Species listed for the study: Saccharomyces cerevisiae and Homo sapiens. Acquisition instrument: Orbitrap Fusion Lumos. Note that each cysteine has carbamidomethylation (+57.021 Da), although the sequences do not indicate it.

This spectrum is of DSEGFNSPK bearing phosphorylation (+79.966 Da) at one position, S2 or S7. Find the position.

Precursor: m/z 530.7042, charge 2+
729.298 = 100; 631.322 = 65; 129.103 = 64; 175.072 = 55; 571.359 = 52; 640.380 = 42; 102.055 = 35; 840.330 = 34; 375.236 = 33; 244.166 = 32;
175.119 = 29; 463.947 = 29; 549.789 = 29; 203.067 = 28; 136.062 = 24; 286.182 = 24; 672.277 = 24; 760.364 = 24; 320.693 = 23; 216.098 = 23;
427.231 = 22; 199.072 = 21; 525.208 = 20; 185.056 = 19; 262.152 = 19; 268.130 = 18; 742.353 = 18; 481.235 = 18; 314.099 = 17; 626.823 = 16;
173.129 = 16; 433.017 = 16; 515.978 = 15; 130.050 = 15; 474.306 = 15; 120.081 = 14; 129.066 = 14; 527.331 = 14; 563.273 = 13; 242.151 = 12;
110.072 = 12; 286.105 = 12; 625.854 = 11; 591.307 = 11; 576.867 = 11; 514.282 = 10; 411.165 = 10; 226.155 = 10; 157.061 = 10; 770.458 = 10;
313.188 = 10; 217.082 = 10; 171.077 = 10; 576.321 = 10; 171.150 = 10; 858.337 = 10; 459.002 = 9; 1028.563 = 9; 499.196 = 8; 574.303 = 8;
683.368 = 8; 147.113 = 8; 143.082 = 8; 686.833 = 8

The modification is located at S7, i.e. DSEGFNS[Phospho]PK. Take b2 at 203.067, y5 at 672.277 and y6 at 729.298: this evidence fits S7 and not S2.

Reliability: 0.99
Assigned peaks: 147.113 = y1 | 244.166 = y2 | 411.165 = y3 | 525.208 = y4 | 672.277 = y5 | 729.298 = y6 | 858.337 = y7 | 203.067 = b2 | 129.103 = y1-H2O | 226.155 = y2-H2O | 313.188 = y3-H3PO4 | 427.231 = y4-H3PO4 | 574.303 = y5-H3PO4 | 631.322 = y6-H3PO4 | 760.364 = y7-H3PO4 | 840.330 = y7-H2O | 185.056 = b2-H2O | 314.099 = b3-H2O | 175.072 = a2 | 102.055 = imm. E | 120.081 = imm. F